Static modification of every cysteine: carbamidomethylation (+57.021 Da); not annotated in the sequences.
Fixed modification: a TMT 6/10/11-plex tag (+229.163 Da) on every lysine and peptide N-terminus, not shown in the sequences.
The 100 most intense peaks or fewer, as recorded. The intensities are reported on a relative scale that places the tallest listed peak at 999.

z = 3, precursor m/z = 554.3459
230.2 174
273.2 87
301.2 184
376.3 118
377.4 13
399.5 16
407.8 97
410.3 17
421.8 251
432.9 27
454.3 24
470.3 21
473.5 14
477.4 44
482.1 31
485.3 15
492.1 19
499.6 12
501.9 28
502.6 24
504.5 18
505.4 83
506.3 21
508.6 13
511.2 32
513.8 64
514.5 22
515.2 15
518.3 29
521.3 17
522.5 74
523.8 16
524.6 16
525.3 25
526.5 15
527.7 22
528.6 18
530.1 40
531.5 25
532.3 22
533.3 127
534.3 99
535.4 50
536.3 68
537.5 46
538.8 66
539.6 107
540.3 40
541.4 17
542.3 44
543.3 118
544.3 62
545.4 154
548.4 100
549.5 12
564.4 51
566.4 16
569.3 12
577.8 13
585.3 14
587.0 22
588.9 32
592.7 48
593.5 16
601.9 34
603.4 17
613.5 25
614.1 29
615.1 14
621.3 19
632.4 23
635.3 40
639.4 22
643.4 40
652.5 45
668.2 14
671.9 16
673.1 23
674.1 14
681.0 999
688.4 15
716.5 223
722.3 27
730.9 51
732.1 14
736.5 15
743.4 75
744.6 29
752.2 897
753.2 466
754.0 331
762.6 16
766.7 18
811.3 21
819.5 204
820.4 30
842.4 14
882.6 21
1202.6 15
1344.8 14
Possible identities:
* APSKPSASTK, probability 99%
Formula: C65[13C]12H132N15[15N]3O21
Calculated mass: 1660.0128 Da
Mass error: +1.8 ppm
Bonds covered: 9 of 9
Taxon: Homo sapiens
Observed mass: 1660.016 Da
Ion assignments: 681.0 [y9(2+)], 421.8 [b4(2+)], 819.5 [y6], 301.2 [b1], 376.3 [y1], 548.4 [precursor-H2O(3+)], 273.2 [a1], 513.8 [b6(2+)], 564.4 [y3], 477.4 [y2], 635.3 [y4], 643.4 [b9(2+)], 588.9 [y7(2+)], 820.4 [y6+i], 722.3 [y5], 632.4 [y8(2+)], 470.3 [b5(2+)], 377.4 [y1+i]

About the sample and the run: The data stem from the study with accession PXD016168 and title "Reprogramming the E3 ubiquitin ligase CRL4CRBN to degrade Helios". Origin (species): Homo sapiens. Conditions of this sample: run type: fraction series; strain: Jurkat; material: cells; health: T-cell acute lymphoblastic leukemia cell line; time: 4 hours; tmt channels: vehicle (DMSO) x3, ALV1 1 µM, ALV2 1 µM; fraction: 3. Peptides were produced with trypsin as the protease. Acquisition: CID on Orbitrap Fusion Lumos. Fragments were measured at unit resolution, so match them within 0.5 m/z.